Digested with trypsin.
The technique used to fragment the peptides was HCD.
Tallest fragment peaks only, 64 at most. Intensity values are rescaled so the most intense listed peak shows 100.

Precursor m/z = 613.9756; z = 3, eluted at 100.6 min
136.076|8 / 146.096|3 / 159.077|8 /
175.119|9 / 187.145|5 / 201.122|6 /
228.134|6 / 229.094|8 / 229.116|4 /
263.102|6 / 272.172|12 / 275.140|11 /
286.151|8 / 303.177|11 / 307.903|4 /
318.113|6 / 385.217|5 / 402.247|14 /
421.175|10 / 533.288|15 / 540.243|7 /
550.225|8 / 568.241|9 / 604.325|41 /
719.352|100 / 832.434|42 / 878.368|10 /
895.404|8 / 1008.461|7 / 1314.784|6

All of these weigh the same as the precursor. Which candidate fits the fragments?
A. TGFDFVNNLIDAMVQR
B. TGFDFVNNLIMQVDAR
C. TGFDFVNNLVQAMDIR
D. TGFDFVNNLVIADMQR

Candidate A: TGFDFVNNLIDAMVQR. How many b and y ions match? 11 for A, 8 for B, 7 for C and 8 for D.

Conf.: high, 99%
Annotation: 719.35 (y6), 832.43 (y7), 604.33 (y5), 533.29 (y4), 402.25 (y3), 303.18 (y2), 421.18 (b4), 878.37 (b8-NH3), 175.12 (y1), 568.24 (b5), 229.09 (internal NN), 286.15 (y2-NH3), 895.40 (b8), 159.08 (b2), 540.24 (a5), 318.11 (internal DAM), 228.13 (internal NL), 263.10 (internal FD), 385.22 (y3-NH3)